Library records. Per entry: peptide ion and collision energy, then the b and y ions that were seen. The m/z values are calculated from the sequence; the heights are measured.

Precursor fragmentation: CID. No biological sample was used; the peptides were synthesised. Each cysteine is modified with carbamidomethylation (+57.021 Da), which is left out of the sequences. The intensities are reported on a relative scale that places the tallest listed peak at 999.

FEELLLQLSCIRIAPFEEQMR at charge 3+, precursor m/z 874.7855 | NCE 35
277.118	53	b(2)
282.134	6	y(4)++
306.159	10	y(2)
406.161	75	b(3)
420.189	12	y(6)++
434.218	20	y(3)
468.716	107	y(7)++
504.234	35	y(8)++
519.245	112	b(4)
560.776	33	y(9)++
563.261	58	y(4)
632.329	216	b(5)
638.827	321	y(10)++
692.303	85	y(5)
695.369	296	y(11)++
745.413	267	b(6)
775.384	753	y(12)++
808.447	163	b(13)++
818.900	901	y(13)++
839.372	268	y(6)
843.966	493	b(14)++
892.492	47	b(15)++
936.424	767	y(7)
939.472	735	y(15)++
966.027	41	b(16)++
986.556	230	b(8)
996.014	999	y(16)++
1007.461	254	y(8)
1052.556	572	y(17)++
1073.588	190	b(9)
1095.069	67	b(18)++
1109.098	159	y(18)++
1120.546	144	y(9)
1224.619	96	b(20)++
1233.618	57	b(10)
1238.140	70	y(20)++
1276.647	25	y(10)
1346.702	65	b(11)
1389.731	44	y(11)
1502.804	22	b(12)
1549.761	1	y(12)
1615.888	15	b(13)
1686.925	35	b(14)

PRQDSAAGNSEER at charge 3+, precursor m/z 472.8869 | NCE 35
175.119	170	y(1)
217.106	17	y(3)++
249.127	79	b(4)++
254.161	71	b(2)
304.162	999	y(2)
317.643	427	y(5)++
328.162	282	b(6)++
346.154	234	y(6)++
363.680	364	b(7)++
381.672	398	y(7)++
382.220	165	b(3)
392.191	201	b(8)++
417.191	365	y(8)++
433.204	519	y(3)
449.212	350	b(9)++
460.707	879	y(9)++
492.728	88	b(10)++
497.247	97	b(4)
518.221	114	y(10)++
520.236	362	y(4)
582.250	290	y(11)++
584.279	109	b(5)
621.771	136	b(12)++
634.279	186	y(5)
655.316	337	b(6)
660.300	20	y(12)++
691.301	332	y(6)
726.353	259	b(7)
762.338	118	y(7)
783.374	160	b(8)
833.375	31	y(8)
897.417	9	b(9)
984.449	18	b(10)

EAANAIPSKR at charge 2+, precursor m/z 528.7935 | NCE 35
175.119	516	y(1)
201.087	57	b(2)
272.124	885	b(3)
300.695	72	y(5)++
303.214	124	y(2)
336.214	151	y(6)++
386.167	212	b(4)
390.246	155	y(3)
393.235	278	y(7)++
428.754	538	y(8)++
441.738	156	b(9)++
457.204	584	b(5)
464.272	464	y(9)++
487.299	999	y(4)
570.288	147	b(6)
600.383	298	y(5)
671.420	215	y(6)
754.373	99	b(8)
785.463	307	y(7)
856.500	58	y(8)
882.468	240	b(9)
927.537	12	y(9)

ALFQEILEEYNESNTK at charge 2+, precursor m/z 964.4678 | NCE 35
332.197	14	b(3)
362.203	92	y(3)
449.235	225	y(4)
460.255	50	b(4)
557.238	13	y(9)++
578.278	162	y(5)
589.298	145	b(5)
613.780	20	y(10)++
670.322	23	y(11)++
692.321	543	y(6)
702.382	325	b(6)
734.844	11	y(12)++
798.873	156	y(13)++
815.466	455	b(7)
855.384	701	y(7)
872.407	178	y(14)++
928.949	59	y(15)++
944.509	481	b(8)
984.427	745	y(8)
1073.551	502	b(9)
1113.469	999	y(9)
1226.554	741	y(10)
1236.615	414	b(10)
1339.638	248	y(11)
1350.658	129	b(11)
1468.680	128	y(12)
1479.700	345	b(12)
1566.732	173	b(13)
1596.739	23	y(13)
1680.775	100	b(14)
1743.807	10	y(14)
1781.823	62	b(15)

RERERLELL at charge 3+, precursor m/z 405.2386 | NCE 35
132.102	418	y(1)
221.630	175	b(3)++
245.186	264	y(2)
286.151	449	b(2)
322.211	83	y(5)++
364.202	199	b(5)++
374.229	201	y(3)
420.744	95	b(6)++
442.252	53	b(3)
464.782	536	y(7)++
485.265	404	b(7)++
487.313	71	y(4)
529.304	659	y(8)++
541.807	999	b(8)++
571.295	12	b(4)
643.414	158	y(5)
772.456	79	y(6)
840.480	2	b(6)
928.557	10	y(7)

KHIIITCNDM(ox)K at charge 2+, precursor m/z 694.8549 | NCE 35
266.161	56	b(2)
294.148	276	y(2)
303.210	115	b(5)++
342.128	43	y(5)++
379.245	34	b(3)
409.175	92	y(3)
449.194	369	y(7)++
490.771	162	b(8)++
492.329	137	b(4)
523.218	832	y(4)
548.284	351	b(9)++
562.278	328	y(9)++
605.413	421	b(5)
621.802	406	b(10)++
630.807	999	y(10)++
683.249	447	y(5)
706.461	130	b(6)
784.296	101	y(6)
866.492	463	b(7)
980.535	248	b(8)
1010.465	23	y(8)
1095.562	135	b(9)
1242.597	243	b(10)
1260.608	163	y(10)

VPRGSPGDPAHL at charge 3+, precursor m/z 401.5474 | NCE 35
132.102	10	y(1)
177.118	1	b(3)++
197.128	6	b(2)
219.129	255	y(4)++
249.145	31	b(5)++
269.161	43	y(2)
276.642	59	y(5)++
297.672	29	b(6)++
305.153	5	y(6)++
326.182	74	b(7)++
340.198	31	y(3)
353.230	12	b(3)
353.680	329	y(7)++
383.696	999	b(8)++
410.251	2	b(4)
432.222	5	b(9)++
437.251	604	y(4)
467.741	14	b(10)++
497.283	220	b(5)
503.757	30	y(10)++
536.270	59	b(11)++
552.278	743	y(5)
552.283	743	y(11)++
594.336	1	b(6)
609.299	106	y(6)
651.357	41	b(7)
706.352	21	y(7)
766.384	78	b(8)
793.384	1	y(8)
850.405	1	y(9)
934.474	1	b(10)

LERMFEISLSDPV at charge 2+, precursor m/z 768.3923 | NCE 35
215.139	36	y(2)
243.134	3	b(2)
330.166	111	y(3)
399.235	19	b(3)
417.198	68	y(4)
460.239	4	b(7)++
503.755	11	b(8)++
530.276	76	b(4)
530.282	76	y(5)
560.297	20	b(9)++
617.314	358	y(6)
647.329	21	y(11)++
661.326	171	b(11)++
677.344	114	b(5)
709.853	283	b(12)++
711.850	77	y(12)++
730.398	104	y(7)
806.387	121	b(6)
859.441	29	y(8)
919.471	686	b(7)
1006.503	213	b(8)
1006.509	213	y(9)
1119.587	306	b(9)
1137.550	11	y(10)
1206.619	214	b(10)
1293.651	16	y(11)
1321.646	999	b(11)